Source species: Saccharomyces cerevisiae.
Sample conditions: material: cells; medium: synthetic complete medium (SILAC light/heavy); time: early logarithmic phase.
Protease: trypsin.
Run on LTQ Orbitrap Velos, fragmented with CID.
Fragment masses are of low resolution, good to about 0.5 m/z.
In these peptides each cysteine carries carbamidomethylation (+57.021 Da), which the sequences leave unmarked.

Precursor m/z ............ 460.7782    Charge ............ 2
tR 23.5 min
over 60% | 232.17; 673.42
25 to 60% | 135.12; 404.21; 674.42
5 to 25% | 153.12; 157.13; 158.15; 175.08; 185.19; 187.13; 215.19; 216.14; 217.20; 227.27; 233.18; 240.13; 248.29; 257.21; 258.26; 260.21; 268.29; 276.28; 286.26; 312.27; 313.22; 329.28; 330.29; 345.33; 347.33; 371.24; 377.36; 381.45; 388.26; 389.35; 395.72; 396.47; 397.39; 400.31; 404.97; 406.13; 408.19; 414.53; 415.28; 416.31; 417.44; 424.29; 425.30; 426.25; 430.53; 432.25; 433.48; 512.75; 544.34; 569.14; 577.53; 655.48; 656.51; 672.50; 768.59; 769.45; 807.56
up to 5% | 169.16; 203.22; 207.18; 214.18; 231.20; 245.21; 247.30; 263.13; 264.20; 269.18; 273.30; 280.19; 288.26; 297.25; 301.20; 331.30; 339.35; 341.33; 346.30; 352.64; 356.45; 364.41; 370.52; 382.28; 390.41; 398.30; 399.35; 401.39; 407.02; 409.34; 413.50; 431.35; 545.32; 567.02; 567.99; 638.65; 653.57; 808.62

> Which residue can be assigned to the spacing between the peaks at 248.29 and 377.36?
Between the peaks lies a gap of 129.07, matching glutamate (E), for which the residue mass is 129.04.

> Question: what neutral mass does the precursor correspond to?
Applying (m/z − 1.00728) × 2 yields 919.542 Da.

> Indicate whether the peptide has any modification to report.
Yes, the following: a heavy SILAC label on K2 and a heavy SILAC label on K7.

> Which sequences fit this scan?
IK(+6)EYIDK(+6)
Conf.: 95%
Other possibilities: none found

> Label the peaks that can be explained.
135.12 y1-H2O, 153.12 y1, 231.20 b2-NH3, 248.29 b2, 268.29 y2, 377.36 b3, 381.45 y3, 404.21 y6^2, 544.34 y4, 545.32 y4+i, 653.57 b5, 673.42 y5, 674.42 y5+i, 768.59 b6, 769.45 b6+i, 807.56 y6, 808.62 y6+i

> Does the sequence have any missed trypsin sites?
None present.

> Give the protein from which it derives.
Ubiquitin-conjugating enzyme E2-24 kDa (UBC8, P28263), residues 139 to 145; it is shared, with other genes numbering 1.

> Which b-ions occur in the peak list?
b2, b3, b5 and b6.